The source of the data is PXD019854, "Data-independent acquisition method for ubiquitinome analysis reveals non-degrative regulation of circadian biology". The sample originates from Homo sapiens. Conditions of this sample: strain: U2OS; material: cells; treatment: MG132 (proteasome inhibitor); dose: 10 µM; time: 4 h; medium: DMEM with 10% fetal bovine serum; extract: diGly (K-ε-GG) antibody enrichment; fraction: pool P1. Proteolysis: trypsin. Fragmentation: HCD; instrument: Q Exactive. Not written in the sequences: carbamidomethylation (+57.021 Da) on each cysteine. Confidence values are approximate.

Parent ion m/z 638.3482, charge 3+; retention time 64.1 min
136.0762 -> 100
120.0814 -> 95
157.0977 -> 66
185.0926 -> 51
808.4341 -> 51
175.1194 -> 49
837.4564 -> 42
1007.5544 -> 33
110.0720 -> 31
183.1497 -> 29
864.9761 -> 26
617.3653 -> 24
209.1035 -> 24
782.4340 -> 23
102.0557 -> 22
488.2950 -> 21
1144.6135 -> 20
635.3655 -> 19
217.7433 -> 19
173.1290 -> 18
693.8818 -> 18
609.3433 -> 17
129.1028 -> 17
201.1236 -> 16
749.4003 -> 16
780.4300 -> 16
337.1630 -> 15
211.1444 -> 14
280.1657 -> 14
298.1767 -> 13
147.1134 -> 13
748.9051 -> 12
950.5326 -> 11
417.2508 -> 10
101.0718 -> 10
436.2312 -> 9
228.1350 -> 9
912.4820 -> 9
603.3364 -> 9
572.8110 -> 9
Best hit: SPLTQK(gg)HGLGYSLLER (99%)
Calculated mass: 1912.0167 Da
Precursor mass error: +3.2 ppm
Backbone bonds with an ion: 11 of 15
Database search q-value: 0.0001
From protein: Helicase MOV-10 (MOV10, Q9HCE1)
Residues: 690-705
Species: Homo sapiens
Observed mass: 1912.023 Da
Fragment matches: imm Q (101.0718), imm E (102.0557), imm H (110.0720), imm Y (136.0762), a2 (157.0977), int SL-CO (173.1290), y1 (175.1194), int PL-CO (183.1497), b2 (185.0926), int SL (201.1236), int PL (211.1444), int GLG (228.1350), b3-H2O (280.1657), b3 (298.1767), y3 (417.2508), y10++ (572.8110), y5 (617.3653), y11++ (693.8818), b13++ (748.9051), y12-NH3++ (749.4003), y6 (780.4300), y13++ (808.4341), y7 (837.4564), y14++ (864.9761), y8 (950.5326), y9 (1007.5544), y10 (1144.6135)